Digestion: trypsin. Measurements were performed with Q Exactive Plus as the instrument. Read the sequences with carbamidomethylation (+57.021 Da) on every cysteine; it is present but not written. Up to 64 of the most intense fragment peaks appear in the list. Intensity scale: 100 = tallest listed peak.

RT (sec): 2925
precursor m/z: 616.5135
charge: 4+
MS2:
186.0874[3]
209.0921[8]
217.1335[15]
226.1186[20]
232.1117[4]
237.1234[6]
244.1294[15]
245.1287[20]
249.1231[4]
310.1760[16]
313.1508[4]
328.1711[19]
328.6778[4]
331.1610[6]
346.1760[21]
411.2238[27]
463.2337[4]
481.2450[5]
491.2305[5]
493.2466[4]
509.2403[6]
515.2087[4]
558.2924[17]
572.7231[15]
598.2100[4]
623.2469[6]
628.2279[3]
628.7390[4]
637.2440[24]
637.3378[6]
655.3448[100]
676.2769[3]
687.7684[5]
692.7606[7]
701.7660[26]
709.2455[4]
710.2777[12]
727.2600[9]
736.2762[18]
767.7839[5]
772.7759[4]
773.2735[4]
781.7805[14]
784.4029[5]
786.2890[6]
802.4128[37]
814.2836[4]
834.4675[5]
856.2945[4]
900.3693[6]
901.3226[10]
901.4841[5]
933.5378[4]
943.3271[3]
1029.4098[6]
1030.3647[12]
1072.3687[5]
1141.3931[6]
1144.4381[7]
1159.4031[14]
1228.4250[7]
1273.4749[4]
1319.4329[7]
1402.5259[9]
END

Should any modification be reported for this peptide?
No, nothing to report.

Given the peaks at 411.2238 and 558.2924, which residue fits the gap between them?
Gap of 147.0686 observed, consistent with residue mass 147.0684 for phenylalanine (F).

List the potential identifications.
{"DKSSEESHEDEECVFPFTYK": "firm, 99%"}

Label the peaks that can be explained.
655.3448 y5, 802.4128 y6, 411.2238 y3, 701.7660 b12^2, 637.2440 b11^2, 346.1760 internal PFT, 245.1287 internal FP, 226.1186 b2-H2O, 558.2924 y4, 310.1760 y2, 244.1294 b2, 217.1335 internal FP-CO, 572.7231 b10^2, 781.7805 b13^2, 1402.5259 b12, 1144.4381 b10, 692.7606 b12-H2O^2, 1029.4098 b9, 637.3378 y5-H2O, 331.1610 b3, 509.2403 internal PFTY, 900.3693 b8, 901.4841 y7, 784.4029 y6-H2O, 1273.4749 b11, 313.1508 b3-H2O, 773.2735 b13-NH3^2, 515.2087 b9^2, 772.7759 b13-H2O^2, 493.2466 internal FPFT, 249.1231 internal FT, 676.2769 b6

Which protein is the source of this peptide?
Binder of sperm 1 (rsvp14, B7VBV2), residues 32 to 51.

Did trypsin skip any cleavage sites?
1; cleavage was missed after K2.

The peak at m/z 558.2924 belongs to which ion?
m/z 558.2924 corresponds to y4, i.e. the last 4 residues (FTYK), charge 1+.